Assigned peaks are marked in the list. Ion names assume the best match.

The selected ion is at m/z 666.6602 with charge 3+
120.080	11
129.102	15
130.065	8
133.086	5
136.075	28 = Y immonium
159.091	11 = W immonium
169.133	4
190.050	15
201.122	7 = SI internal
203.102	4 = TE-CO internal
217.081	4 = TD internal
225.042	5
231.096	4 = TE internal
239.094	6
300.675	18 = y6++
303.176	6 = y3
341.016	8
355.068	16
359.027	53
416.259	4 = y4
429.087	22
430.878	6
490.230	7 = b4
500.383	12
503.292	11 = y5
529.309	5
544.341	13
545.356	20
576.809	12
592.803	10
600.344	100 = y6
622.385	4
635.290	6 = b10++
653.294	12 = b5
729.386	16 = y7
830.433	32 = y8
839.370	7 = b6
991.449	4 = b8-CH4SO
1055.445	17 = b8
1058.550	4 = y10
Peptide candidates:
1) DKM[+15.9949]VYWTDITEPSIGRA	near certain
PTMs: oxidation on M3
Molecular formula: C88H136N22O29S
Error: +1.2 ppm
Intensity explained: 55%
Source protein: Nidogen-1 (NID1, P14543)
Residues: 989-1005
Taxon: Homo sapiens
Observed mass: 1996.959 Da
Order not fixed by the main ion series: D1-V4, G15-A17

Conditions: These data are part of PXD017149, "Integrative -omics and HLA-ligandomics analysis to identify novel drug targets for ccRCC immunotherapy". The sample analysed here came from Homo sapiens. Sample conditions: material: tumor tissue; clinical group: clear cell renal cell carcinoma; extract: HLA class II peptides (Tü39 and L243 immunoprecipitation). The spectra come from peptides that were not subjected to protease digestion. Precursors were fragmented using HCD; instrument: LTQ Orbitrap.